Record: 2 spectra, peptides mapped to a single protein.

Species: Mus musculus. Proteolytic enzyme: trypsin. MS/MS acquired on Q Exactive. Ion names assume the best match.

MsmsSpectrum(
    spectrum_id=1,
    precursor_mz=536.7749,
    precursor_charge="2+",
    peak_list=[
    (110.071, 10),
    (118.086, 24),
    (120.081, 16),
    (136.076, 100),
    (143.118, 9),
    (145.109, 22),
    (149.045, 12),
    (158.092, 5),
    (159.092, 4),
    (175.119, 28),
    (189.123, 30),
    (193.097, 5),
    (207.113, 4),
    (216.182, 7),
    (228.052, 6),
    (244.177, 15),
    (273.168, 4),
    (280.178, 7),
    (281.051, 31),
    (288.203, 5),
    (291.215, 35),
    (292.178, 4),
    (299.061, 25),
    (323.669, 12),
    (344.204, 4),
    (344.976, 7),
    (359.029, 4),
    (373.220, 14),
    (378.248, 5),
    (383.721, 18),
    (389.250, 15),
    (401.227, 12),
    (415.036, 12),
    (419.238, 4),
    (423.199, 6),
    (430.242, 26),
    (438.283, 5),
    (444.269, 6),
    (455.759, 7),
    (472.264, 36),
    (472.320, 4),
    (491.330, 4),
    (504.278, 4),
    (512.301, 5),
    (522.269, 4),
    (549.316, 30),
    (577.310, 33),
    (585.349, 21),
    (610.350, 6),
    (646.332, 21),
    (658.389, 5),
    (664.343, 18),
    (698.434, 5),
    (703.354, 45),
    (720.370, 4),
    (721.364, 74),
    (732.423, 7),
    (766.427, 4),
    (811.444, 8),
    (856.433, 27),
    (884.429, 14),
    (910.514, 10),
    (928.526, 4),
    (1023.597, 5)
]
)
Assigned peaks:
  118.086 y1
  189.123 y2
  244.177 b1
  373.220 b2
  430.242 b3
  577.310 b4
  664.343 b5
  721.364 b6
  884.429 b7
  646.332 b5-18
  703.354 b6-18
  216.182 a1
  549.316 a4
  856.433 a7
  120.081 imm(F)
  136.076 imm(Y)
  145.109 whole tag
Putative peptide: [iTRAQ4plex]-VEGFSGYAV
Posterior probability: 0.99

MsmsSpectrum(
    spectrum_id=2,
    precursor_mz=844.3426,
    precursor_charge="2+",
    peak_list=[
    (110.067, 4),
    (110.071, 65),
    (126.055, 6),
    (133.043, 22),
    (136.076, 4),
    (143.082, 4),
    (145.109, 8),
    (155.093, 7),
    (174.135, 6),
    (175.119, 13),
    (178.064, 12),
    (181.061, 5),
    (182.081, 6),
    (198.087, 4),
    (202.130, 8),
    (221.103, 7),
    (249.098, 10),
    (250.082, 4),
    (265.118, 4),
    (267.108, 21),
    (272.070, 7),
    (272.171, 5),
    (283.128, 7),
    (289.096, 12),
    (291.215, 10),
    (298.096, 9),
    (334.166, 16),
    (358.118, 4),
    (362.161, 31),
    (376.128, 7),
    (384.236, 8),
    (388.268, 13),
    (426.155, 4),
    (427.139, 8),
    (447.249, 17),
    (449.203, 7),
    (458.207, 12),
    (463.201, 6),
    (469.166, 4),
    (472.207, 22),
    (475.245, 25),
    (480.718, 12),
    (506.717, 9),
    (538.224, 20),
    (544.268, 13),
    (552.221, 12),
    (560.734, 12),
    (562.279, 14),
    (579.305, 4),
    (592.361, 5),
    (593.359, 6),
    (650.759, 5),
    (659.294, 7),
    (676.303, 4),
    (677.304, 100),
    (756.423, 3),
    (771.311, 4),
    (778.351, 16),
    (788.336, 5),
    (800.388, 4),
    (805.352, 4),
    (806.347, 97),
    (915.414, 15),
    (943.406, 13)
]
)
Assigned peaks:
  182.081 y1
  283.128 y2
  202.130 b1
  362.161 b2
  475.245 b3
  562.279 b4
  677.304 b5
  806.347 b6
  943.406 b7
  472.207 b7^2
  552.221 b8^2
  265.118 y2-18
  544.268 b4-18
  659.294 b5-18
  788.336 b6-18
  463.201 b7-18^2
  650.759 b10-18^2
  174.135 a1
  334.166 a2
  447.249 a3
  778.351 a6
  915.414 a7
  249.098 int EH-18
  267.108 int EH
  289.096 int C[Carbamidomethyl]Q
  298.096 int HC[Carbamidomethyl]
  358.118 int C[Carbamidomethyl]QS-18
  376.128 int C[Carbamidomethyl]QS
  426.155 int HC[Carbamidomethyl]Q
  427.139 int EHC[Carbamidomethyl]
  469.166 int SDEH
  110.071 imm(H)
  133.043 imm(C(cam))
  136.076 imm(Y)
  145.109 whole tag
Putative peptide: [iTRAQ4plex]-GC[Carbamidomethyl]LSDEHC[Carbamidomethyl]QSSTY
Posterior probability: 0.99

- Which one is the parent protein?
  Sperm microtubule inner protein 8 (Spmip8, Q6IMH0).

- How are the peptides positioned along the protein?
  GCLSDEHCQSSTY (59-71), VEGFSGYAV (154-162).

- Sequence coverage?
  The peptides cover 22 of the 216 residues, i.e. 10%.